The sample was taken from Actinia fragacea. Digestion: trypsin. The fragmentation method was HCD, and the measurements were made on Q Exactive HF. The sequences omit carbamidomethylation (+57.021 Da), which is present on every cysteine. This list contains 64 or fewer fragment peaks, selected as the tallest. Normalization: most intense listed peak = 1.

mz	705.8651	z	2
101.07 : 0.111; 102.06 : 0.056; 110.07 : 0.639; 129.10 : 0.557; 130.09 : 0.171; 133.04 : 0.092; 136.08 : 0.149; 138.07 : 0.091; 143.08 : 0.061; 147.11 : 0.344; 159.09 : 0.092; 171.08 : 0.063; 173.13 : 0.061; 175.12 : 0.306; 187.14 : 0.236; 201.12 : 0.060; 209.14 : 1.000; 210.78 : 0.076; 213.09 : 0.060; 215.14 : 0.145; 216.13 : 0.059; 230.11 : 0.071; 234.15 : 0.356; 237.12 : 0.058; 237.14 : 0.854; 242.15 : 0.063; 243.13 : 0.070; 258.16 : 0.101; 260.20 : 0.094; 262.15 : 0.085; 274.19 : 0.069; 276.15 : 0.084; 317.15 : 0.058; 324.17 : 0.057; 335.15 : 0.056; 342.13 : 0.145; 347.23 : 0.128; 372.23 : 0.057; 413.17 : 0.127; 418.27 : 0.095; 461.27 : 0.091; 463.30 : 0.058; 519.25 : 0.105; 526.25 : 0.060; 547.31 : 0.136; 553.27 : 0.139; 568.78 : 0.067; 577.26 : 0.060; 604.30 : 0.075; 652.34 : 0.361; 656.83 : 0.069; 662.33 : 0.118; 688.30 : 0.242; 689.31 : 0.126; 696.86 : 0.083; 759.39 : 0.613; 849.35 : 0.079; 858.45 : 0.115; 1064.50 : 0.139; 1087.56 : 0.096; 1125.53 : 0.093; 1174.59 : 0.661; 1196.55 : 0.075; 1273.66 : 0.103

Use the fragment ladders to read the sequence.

With m/z 705.8651 and charge 2+, the precursor has a neutral mass of 1409.716 Da.

y fragments, read from the C-terminus, starting with one water and one proton (19.018):
y1 147.11: +128.09 = K
y2 234.15: +87.04 = S
y3 347.23: +113.08 = L/I
y4 418.27: +71.04 = A
y5 547.31: +129.04 = E
y7 759.39: +212.08 = a gap (could be D + P, in either order)
y8 858.45: +99.06 = V
y10 1087.56: +229.11 = a gap (could be Q + T, in either order)
y11 1174.59: +87.03 = S
y12 1273.66: +99.07 = V
MH+ - last y ion: 137.06 = H

Start at 1.007 (a proton) and follow the b series from the N-terminus:
b2 237.14: +236.13 = a gap (could be H + V, in either order)
b3 324.17: +87.03 = S
b5 553.27: +229.10 = a gap (could be Q + T, in either order)
b6 652.34: +99.07 = V
b? 1064.50: +412.16 = a stretch that the mass alone does not identify
The whole peptide (MH+ - H2O) lies 328.21 above the last b ion, matching a stretch that the mass alone does not identify

Putting the steps together: HVS(229.10 Da)V(212.08 Da)EALSK. This is not a full sequence. I and L are not distinguished.

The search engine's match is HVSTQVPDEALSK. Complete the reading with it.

The gap of 229.10 is TQ, calculated 229.106.
The gap of 212.08 is PD, calculated 212.080.
Peptide mass: 1409.715 Da (calculated).

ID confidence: 99%
Labelled peaks: 147.11 is y1, 234.15 is y2, 347.23 is y3, 418.27 is y4, 547.31 is y5, 759.39 is y7, 858.45 is y8, 1087.56 is y10, 1174.59 is y11, 1273.66 is y12, 237.14 is b2, 324.17 is b3, 553.27 is b5, 652.34 is b6, 1064.50 is b10, 129.10 is y1-H2O, 130.09 is y1-NH3, 216.13 is y2-H2O, 209.14 is a2, 696.86 is precursor-H2O++, 173.13 is internal LS-CO, 201.12 is internal LS, 213.09 is internal PD, 230.11 is internal TQ, 317.15 is internal STQ, 342.13 is internal PDE, 413.17 is internal PDEA, 526.25 is internal PDEAL, 101.07 is Q immonium, 102.06 is E immonium, 110.07 is H immonium